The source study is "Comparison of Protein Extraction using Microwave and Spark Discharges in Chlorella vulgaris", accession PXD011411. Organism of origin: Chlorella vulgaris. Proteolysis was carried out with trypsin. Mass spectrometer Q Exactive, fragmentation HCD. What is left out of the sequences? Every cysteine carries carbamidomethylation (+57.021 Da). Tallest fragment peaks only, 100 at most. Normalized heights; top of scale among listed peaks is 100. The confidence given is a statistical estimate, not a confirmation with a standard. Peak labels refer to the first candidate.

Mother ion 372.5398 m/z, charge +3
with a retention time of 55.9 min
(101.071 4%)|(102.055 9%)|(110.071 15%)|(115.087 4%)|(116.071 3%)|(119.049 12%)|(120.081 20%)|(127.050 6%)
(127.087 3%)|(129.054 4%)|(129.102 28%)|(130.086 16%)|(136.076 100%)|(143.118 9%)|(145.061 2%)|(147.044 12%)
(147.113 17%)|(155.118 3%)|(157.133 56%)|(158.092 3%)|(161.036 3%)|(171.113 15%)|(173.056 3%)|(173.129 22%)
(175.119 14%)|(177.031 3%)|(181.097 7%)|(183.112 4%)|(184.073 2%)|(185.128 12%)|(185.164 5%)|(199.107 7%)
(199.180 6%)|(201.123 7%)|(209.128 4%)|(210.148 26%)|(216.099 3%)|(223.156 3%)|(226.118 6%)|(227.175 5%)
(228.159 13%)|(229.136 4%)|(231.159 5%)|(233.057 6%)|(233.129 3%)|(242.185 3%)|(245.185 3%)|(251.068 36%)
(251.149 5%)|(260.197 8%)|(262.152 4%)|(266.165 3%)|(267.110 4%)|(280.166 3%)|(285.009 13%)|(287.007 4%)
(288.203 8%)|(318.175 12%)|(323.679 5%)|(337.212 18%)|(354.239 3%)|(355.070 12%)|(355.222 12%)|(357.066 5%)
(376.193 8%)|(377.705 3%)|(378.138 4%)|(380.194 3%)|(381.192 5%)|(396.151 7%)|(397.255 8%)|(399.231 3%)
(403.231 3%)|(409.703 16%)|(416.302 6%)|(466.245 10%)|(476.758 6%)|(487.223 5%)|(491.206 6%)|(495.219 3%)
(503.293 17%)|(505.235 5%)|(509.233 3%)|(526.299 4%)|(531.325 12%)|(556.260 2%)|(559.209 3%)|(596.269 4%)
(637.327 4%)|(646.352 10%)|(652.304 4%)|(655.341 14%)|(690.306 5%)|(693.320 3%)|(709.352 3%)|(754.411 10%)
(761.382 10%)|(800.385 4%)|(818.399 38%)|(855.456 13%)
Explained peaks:
- 147.113: y_1 +K
- 260.197: y_2 +L
- 416.302: y_3 +R
- 531.325: y_4 +D
- 266.165: y_4^2
- 646.352: y_5 +D
- 323.679: y_5^2
- 761.382: y_6 +D
- 381.192: y_6^2
- 818.399: y_7 +G
- 409.703: y_7^2
- 466.245: y_8^2 +L
- 185.128: b_2 +AL
- 129.102: y_1-H2O
- 130.086: y_1-NH3
- 242.185: y_2-H2O
- 800.385: y_7-H2O
- 157.133: a_2
Putative peptide: ALLGDDDRLK [confident, 99%]
Formula: C47H82N14O17; Calculated mass: 1114.5982 Da; Share of listed intensity explained: 28%; Backbone bonds with an ion: 8 of 9; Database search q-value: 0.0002; Organism: Chlorella vulgaris; Precursor neutral mass: 1114.598 Da; Order taken from the database: A1-L2
Probable second peptide in the scan: YPTVEEHLK [z=3] - y_3 397.255, y_4 526.299, y_5 655.341, y_6 754.411, y_7 855.456